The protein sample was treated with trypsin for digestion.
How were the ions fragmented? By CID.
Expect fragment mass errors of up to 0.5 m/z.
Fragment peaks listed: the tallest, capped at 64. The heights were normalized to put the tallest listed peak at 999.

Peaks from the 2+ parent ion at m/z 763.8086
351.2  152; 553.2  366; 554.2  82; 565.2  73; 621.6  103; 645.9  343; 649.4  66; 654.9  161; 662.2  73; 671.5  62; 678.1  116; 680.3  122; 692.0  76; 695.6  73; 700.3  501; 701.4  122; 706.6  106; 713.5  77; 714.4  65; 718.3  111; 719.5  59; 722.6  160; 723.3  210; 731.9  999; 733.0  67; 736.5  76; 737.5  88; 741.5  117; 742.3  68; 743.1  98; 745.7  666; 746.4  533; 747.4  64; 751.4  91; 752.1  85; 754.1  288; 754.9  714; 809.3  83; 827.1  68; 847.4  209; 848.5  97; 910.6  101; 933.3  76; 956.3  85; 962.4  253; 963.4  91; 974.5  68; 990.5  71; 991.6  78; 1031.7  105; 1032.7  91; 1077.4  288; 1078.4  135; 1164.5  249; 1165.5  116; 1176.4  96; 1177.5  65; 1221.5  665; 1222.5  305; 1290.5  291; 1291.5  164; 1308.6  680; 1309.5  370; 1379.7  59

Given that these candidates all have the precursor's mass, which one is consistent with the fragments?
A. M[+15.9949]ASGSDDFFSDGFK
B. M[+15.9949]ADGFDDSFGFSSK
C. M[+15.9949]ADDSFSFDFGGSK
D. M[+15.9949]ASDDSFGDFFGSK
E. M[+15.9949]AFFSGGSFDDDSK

M[+15.9949]ASGSDDFFSDGFK, choice A. Series b and y, matched ions: 16 for A, 3 for B, 6 for C, 8 for D and 4 for E.

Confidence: 99%
Peak labels: y3 351.2, y5 553.2, y6 700.3, y7 847.4, y8 962.4, y9 1077.4, y10 1164.5, y11 1221.5, y12 1308.6, y12++ 654.9, y13 1379.7, b6 565.2, b7 680.3, b9 974.5, b11 1176.4, y12-H2O 1290.5, y12-H2O++ 645.9, b7-H2O 662.2, b8-H2O 809.3, b9-H2O 956.3, parent-H2O++ 754.9, y5 isotope 554.2, y6 isotope 701.4, y7 isotope 848.5, y8 isotope 963.4, y9 isotope 1078.4, y10 isotope 1165.5, b11 isotope 1177.5, y11 isotope 1222.5, y12 isotope 1309.5